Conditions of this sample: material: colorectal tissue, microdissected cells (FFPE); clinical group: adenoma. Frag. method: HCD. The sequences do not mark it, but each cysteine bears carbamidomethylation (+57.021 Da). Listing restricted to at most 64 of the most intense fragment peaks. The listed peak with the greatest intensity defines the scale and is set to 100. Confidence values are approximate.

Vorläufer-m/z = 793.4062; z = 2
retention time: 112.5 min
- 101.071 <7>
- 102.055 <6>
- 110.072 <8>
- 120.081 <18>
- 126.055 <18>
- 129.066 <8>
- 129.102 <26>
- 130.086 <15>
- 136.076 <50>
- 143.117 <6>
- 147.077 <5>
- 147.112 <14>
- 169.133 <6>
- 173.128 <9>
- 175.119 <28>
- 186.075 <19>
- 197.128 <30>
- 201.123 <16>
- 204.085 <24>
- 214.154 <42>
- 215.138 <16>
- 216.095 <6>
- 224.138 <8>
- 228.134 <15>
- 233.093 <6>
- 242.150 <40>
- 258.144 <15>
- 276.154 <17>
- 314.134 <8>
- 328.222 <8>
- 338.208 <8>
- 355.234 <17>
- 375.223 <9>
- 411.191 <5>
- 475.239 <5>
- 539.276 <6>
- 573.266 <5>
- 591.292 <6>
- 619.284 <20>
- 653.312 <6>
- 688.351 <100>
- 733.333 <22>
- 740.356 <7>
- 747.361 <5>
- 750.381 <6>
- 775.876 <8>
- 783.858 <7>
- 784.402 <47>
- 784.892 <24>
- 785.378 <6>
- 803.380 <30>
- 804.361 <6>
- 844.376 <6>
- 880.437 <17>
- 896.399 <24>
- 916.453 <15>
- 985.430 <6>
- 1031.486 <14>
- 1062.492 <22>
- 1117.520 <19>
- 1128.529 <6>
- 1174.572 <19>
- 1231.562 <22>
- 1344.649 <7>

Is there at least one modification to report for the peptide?
The answer is no.

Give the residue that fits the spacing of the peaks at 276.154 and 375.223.
Between the peaks lies a gap of 99.069, matching valine (V), for which the residue mass is 99.068.

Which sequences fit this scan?
* QLLNSNLDPSEVEK (prob. 0.99)

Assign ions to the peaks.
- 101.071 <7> a1
- 102.055 <6> immonium E
- 110.072 <8> unassigned
- 120.081 <18> unassigned
- 126.055 <18> unassigned
- 129.066 <8> unassigned
- 129.102 <26> y1-H2O
- 130.086 <15> y1-NH3
- 136.076 <50> unassigned
- 143.117 <6> unassigned
- 147.077 <5> unassigned
- 147.112 <14> y1
- 169.133 <6> unassigned
- 173.128 <9> unassigned
- 175.119 <28> unassigned
- 186.075 <19> unassigned
- 197.128 <30> unassigned
- 201.123 <16> unassigned
- 204.085 <24> unassigned
- 214.154 <42> a2
- 215.138 <16> unassigned
- 216.095 <6> unassigned
- 224.138 <8> b2-H2O
- 228.134 <15> internal LN
- 233.093 <6> unassigned
- 242.150 <40> b2
- 258.144 <15> y2-H2O
- 276.154 <17> y2
- 314.134 <8> internal PSE
- 328.222 <8> unassigned
- 338.208 <8> b3-NH3
- 355.234 <17> b3
- 375.223 <9> y3
- 411.191 <5> unassigned
- 475.239 <5> unassigned
- 539.276 <6> b5-NH3
- 573.266 <5> unassigned
- 591.292 <6> y5
- 619.284 <20> unassigned
- 653.312 <6> unassigned
- 688.351 <100> y6
- 733.333 <22> unassigned
- 740.356 <7> unassigned
- 747.361 <5> unassigned
- 750.381 <6> unassigned
- 775.876 <8> unassigned
- 783.858 <7> unassigned
- 784.402 <47> parent-H2O^2+
- 784.892 <24> parent-NH3^2+
- 785.378 <6> y7-H2O
- 803.380 <30> y7
- 804.361 <6> unassigned
- 844.376 <6> unassigned
- 880.437 <17> b8-H2O
- 896.399 <24> unassigned
- 916.453 <15> y8
- 985.430 <6> unassigned
- 1031.486 <14> unassigned
- 1062.492 <22> unassigned
- 1117.520 <19> y10
- 1128.529 <6> unassigned
- 1174.572 <19> unassigned
- 1231.562 <22> y11
- 1344.649 <7> y12

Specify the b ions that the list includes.
b2 and b3.

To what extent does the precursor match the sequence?
Error -1.1 ppm vs. calculated m/z 793.4070.